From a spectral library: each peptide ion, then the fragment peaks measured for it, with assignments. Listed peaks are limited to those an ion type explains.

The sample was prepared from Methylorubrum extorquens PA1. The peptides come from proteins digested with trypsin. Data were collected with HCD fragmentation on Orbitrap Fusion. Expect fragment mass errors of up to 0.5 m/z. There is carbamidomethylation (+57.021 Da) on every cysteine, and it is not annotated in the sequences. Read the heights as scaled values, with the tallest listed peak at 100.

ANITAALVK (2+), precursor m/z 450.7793
129.12:34% [y1-H2O]
147.08:25% [y1]
158.05:19% [a2]
168.99:49% [b2-NH3]
186.08:100% [b2]
246.11:27% [y2]
359.20:10% [y3]
400.29:14% [b4]
430.44:11% [y4]
501.35:57% [y5]
602.45:81% [y6]
603.55:17% [y6 M+1]
715.64:35% [y7]
716.59:14% [y7 M+1]
P(correct): 99%

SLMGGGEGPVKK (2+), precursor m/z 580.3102
129.16:13% [y1-H2O]
147.13:6% [y1]
173.14:65% [a2]
201.10:46% [b2]
258.17:4% [y2-NH3]
275.29:9% [y2]
332.22:2% [b3]
386.24:8% [y8^2]
389.23:3% [b4]
414.82:15% [y9^2]
471.37:6% [y4]
480.36:100% [y10^2]
485.31:2% [b6-H2O]
528.54:12% [y5]
537.00:5% [y11^2]
714.62:3% [y7]
771.53:16% [y8]
772.43:2% [y8 M+1]
828.65:65% [y9]
829.61:12% [y9 M+1]
885.53:5% [b10]
959.68:44% [y10]
960.70:7% [y10 M+1]
1013.72:2% [b11]
P(correct): 99%

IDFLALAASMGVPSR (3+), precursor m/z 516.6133
120.14:18% [F immonium]
157.14:7% [y1-H2O]
174.99:22% [y1]
180.13:15% [y3^2]
201.13:11% [a2]
229.17:15% [b2]
262.13:8% [y2]
342.17:21% [y3-NH3]
359.19:100% [y3]
360.30:13% [y3 M+1]
376.18:26% [b3]
458.33:21% [y4]
459.34:6% [y4 M+1]
498.32:9% [y5-NH3]
560.51:21% [b5]
561.51:8% [b5 M+1]
628.42:8% [y6-H2O]
629.46:11% [y6-NH3]
646.44:34% [y6]
647.33:12% [y6 M+1]
673.59:13% [b6]
674.60:6% [b6 M+1]
733.46:33% [y7]
734.37:7% [y7 M+1]
744.51:11% [b7]
804.53:10% [y8]
875.56:9% [y9]
P(correct): 99%

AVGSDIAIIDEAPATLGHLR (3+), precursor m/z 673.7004
143.03:100% [a2]
157.16:14% [y1-H2O]
171.07:46% [b2]
432.83:33% [y8^2]
482.41:49% [y4]
590.48:11% [y11^2]
595.38:17% [y5]
703.62:23% [y13^2]
727.42:11% [b8]
767.56:11% [y7]
864.61:55% [y8]
925.43:30% [y18^2]
935.84:14% [y9]
1064.76:10% [y10]
1155.68:12% [b12]
1179.74:10% [y11]
1292.97:18% [y12]
P(correct): 99%